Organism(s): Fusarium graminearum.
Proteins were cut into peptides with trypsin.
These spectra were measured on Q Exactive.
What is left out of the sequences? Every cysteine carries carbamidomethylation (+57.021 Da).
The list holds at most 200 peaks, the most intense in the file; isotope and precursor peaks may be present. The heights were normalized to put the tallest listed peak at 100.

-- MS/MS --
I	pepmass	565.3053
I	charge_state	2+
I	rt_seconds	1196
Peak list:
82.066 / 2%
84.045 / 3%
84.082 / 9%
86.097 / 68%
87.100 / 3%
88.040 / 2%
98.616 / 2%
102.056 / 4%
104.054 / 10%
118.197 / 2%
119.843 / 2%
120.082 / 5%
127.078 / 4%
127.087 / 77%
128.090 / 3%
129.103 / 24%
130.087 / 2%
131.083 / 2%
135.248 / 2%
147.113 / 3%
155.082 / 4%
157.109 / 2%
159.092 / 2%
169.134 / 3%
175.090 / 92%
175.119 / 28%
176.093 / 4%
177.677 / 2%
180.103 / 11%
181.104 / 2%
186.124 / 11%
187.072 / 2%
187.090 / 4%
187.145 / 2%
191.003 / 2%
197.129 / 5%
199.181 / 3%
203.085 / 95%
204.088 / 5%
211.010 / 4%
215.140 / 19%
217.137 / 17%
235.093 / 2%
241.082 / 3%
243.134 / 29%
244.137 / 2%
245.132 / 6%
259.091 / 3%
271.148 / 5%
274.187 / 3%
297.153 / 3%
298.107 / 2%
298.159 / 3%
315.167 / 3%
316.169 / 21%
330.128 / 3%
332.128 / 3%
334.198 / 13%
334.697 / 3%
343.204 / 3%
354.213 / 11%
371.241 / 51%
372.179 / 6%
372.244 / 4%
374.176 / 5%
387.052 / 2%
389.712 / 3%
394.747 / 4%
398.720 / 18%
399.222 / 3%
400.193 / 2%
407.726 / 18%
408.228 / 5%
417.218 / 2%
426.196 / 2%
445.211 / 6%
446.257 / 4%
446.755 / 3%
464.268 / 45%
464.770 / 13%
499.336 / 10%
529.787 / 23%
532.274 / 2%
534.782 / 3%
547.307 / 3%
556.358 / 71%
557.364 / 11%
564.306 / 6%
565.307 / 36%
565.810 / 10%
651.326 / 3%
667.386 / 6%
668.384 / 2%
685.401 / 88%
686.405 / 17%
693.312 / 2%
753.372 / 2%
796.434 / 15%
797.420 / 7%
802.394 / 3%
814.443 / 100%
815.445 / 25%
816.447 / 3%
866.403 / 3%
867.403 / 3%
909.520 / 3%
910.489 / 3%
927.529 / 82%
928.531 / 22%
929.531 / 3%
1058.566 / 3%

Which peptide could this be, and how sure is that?
AMLEEGKPVR [99%]

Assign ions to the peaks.
imm(E-H2O): 84.045
imm(K-NH3): 84.082
imm(L/I): 86.097
imm(L/I) 13C: 87.100
imm(E): 102.056
imm(M): 104.054
y(1)-H2O+: 157.109
int(PV-CO): 169.134
a(2)+: 175.090
y(1)+: 175.119
a(2)+ 13C: 176.093
int(GK): 186.124
int(EG): 187.072
int(PV): 197.129
b(2)+: 203.085
b(2)+ 13C: 204.088
int(LE-CO): 215.140
int(ML-CO): 217.137
int(EE-H2O): 241.082
int(LE): 243.134
int(LE) 13C: 244.137
int(ML): 245.132
int(EE): 259.091
y(2)+: 274.187
int(EGK): 315.167
b(3)+: 316.169
y(6)-H2O++: 334.198
y(6)-H2O++ 13C: 334.697
y(6)++: 343.204
y(3)-NH3+: 354.213
y(3)+: 371.241
int(LEE): 372.179
y(3)+ 13C: 372.244
int(MLE): 374.176
y(7)-H2O++: 398.720
y(7)-H2O++ 13C: 399.222
y(7)++: 407.726
y(7)++ 13C: 408.228
a(4)+: 417.218
b(4)+: 445.211
y(8)++: 464.268
y(8)++ 13C: 464.770
y(4)+: 499.336
y(9)++: 529.787
y(5)+: 556.358
y(5)+ 13C: 557.364
parent++: 565.307
parent++ 13C: 565.810
y(6)-H2O+: 667.386
y(6)-H2O+ 13C: 668.384
y(6)+: 685.401
y(6)+ 13C: 686.405
y(7)-H2O+: 796.434
y(7)-NH3+: 797.420
y(7)+: 814.443
y(7)+ 13C: 815.445
y(7)+ 13C2: 816.447
y(8)-H2O+: 909.520
y(8)+: 927.529
y(8)+ 13C: 928.531
y(8)+ 13C2: 929.531
y(9)+: 1058.566

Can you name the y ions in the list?
y1, y2, y3, y4, y5, y6, y7, y8 and y9.

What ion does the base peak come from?
m/z 814.443: y(7)+, the last 7 residues (EEGKPVR), charge 1+.